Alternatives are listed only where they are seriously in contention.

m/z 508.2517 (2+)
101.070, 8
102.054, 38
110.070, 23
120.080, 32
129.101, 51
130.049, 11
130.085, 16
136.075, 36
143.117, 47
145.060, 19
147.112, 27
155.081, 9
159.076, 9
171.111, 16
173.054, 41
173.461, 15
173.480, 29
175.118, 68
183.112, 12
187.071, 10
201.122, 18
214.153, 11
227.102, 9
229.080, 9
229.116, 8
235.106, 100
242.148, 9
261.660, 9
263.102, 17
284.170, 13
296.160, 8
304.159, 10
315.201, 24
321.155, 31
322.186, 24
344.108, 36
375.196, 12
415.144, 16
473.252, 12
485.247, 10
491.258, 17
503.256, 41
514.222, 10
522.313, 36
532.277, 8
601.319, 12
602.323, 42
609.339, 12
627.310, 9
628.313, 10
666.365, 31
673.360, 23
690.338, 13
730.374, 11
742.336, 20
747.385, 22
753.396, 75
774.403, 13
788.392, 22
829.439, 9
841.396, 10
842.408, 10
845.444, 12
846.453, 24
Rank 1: DFSGSPLHR - confident, 99%
Modifications: none | Calculated monoisotopic mass: 1014.4883 Da | Mass error: +0.5 ppm | Cleavages seen: 5 of 8 | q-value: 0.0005 | Protein's organism: Labeo rohita | Observed mass: 1014.489 Da
What each peak is: {"Imm-H": 110.070, "Imm-F": 120.080, "y1": 175.118, "a2": 235.106, "y4(2+)": 261.660, "b2": 263.102, "y4": 522.313, "y5": 609.339, "y6": 666.365, "y7": 753.396}

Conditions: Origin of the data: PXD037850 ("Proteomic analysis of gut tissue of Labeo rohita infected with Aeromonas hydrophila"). The origin of the sample is Labeo rohita. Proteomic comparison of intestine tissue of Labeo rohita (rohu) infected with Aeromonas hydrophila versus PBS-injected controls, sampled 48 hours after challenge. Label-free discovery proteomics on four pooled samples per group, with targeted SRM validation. Sample details: material: intestine tissue; treatment: vehicle (PBS injection); time: 48 hours post infection. Enzyme used for proteolysis: trypsin. The mass spectrometer used was Orbitrap Fusion, with HCD as the fragmentation method.